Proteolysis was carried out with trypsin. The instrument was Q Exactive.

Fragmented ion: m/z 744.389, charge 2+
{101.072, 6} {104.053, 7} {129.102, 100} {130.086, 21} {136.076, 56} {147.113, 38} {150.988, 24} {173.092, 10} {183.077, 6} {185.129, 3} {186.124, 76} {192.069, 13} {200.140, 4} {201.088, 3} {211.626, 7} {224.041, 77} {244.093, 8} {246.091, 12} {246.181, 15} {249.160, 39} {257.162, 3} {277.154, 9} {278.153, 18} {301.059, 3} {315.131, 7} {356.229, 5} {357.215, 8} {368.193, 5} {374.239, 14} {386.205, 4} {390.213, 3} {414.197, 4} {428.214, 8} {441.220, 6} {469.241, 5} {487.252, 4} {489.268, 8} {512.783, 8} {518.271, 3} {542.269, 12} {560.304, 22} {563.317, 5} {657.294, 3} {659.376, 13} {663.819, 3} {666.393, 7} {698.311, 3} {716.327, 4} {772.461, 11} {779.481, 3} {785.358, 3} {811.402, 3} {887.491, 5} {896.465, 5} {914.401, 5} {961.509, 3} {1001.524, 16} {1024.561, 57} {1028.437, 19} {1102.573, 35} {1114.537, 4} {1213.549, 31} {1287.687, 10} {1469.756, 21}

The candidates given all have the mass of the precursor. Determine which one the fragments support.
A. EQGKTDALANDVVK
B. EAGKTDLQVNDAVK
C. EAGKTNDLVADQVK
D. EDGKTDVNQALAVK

Best fit: C
b and y ion matches: 3 for A, 8 for B, 16 for C and 2 for D.

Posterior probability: 0.99
Fragment ions: Q immonium at 101.072, y(1)-H2O at 129.102, y(1)-NH3 at 130.086, y(1) at 147.113, a(2) at 173.092, b(2)-H2O at 183.077, b(2) at 201.088, y(2) at 246.181, int(AGK) at 257.162, int(ADQ) at 315.131, y(3)-H2O at 356.229, y(3)-NH3 at 357.215, b(4)-H2O at 368.193, y(3) at 374.239, b(4) at 386.205, int(VADQ) at 414.197, b(5)-H2O at 469.241, b(5) at 487.252, y(4) at 489.268, y(5) at 560.304, y(6) at 659.376, b(7)-H2O at 698.311, b(7) at 716.327, y(7) at 772.461, b(8)-H2O at 811.402, y(8) at 887.491, y(9) at 1001.524, y(10) at 1102.573, b(11) at 1114.537, y(12) at 1287.687